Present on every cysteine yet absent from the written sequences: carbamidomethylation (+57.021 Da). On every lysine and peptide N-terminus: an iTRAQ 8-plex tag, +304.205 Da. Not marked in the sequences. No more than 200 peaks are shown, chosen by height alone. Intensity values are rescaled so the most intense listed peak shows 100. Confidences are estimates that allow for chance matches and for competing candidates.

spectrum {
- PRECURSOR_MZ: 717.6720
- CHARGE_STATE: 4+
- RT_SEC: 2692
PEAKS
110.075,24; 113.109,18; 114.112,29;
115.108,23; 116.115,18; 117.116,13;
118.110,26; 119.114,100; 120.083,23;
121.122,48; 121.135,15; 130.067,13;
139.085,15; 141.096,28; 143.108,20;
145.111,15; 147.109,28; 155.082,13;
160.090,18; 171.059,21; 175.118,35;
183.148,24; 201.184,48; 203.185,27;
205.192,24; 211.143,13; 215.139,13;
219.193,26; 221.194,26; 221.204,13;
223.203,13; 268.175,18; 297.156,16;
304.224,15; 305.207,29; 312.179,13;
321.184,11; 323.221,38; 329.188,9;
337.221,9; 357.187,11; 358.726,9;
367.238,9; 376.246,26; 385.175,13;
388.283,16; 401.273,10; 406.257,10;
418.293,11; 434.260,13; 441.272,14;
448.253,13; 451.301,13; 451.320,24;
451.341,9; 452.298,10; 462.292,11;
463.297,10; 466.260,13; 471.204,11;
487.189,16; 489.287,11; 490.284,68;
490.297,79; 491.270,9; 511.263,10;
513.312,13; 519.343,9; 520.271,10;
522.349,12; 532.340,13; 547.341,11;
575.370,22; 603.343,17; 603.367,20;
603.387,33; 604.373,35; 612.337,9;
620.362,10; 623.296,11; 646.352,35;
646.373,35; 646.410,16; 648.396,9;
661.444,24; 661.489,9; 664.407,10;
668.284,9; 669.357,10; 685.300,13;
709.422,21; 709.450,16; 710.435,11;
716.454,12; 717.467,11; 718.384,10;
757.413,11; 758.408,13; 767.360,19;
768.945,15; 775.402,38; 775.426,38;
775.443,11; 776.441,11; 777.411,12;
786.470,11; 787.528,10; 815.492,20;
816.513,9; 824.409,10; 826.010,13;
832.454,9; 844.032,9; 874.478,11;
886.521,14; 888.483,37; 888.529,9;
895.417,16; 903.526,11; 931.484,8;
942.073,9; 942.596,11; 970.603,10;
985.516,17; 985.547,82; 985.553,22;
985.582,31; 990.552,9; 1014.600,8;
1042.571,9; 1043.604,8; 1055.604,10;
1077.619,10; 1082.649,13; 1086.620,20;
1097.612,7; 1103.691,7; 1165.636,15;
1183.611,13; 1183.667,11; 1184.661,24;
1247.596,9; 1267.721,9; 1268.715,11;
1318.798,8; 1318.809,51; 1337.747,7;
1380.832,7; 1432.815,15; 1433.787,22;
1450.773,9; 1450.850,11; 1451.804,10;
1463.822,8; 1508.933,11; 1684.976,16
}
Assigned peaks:
175.118,y1
646.373,y5
775.402,y6
888.483,y7
985.547,y8
1183.667,y10
775.443,y14^2
376.246,b1
490.297,b2
603.367,b3
886.521,b5
1318.809,b6
709.450,b7^2
786.470,b9^2
942.073,b12^2
757.413,y6-H2O
1165.636,y10-H2O
1432.815,y13-H2O
1433.787,y13-NH3
462.292,a2
575.370,a3
511.263,int NIPW
113.109,tag reporter
114.112,tag reporter
115.108,tag reporter
116.115,tag reporter
117.116,tag reporter
118.110,tag reporter
119.114,tag reporter
121.122,tag reporter
Best hit: ANIPWKVPGLPTPIENMILR
Certainty: 99%
Mods: only the fixed ones
Chemical formula: C119[13C]14H219N33[15N]2O32S
Precursor mass error: -4.4 ppm
Cleavages seen: 13 of 19
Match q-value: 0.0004
Taxon: Mus musculus
Stretches of unproven order: P4-W5, P8-G9, P11-T12, N16-L19

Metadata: This one is from Mus musculus. Experimental condition: material: cultured fibroblast cells; time: 24 h treatment; medium: DMEM with 10% fetal bovine serum; mixed in run: normal NIH-3T3 and Ras-transformed NIH-3T3 cells treated with vehicle (DMSO), geldanamycin, PU-H71 or pochoxime A. Enzyme used for proteolysis: trypsin. Data acquired on TripleTOF 5600.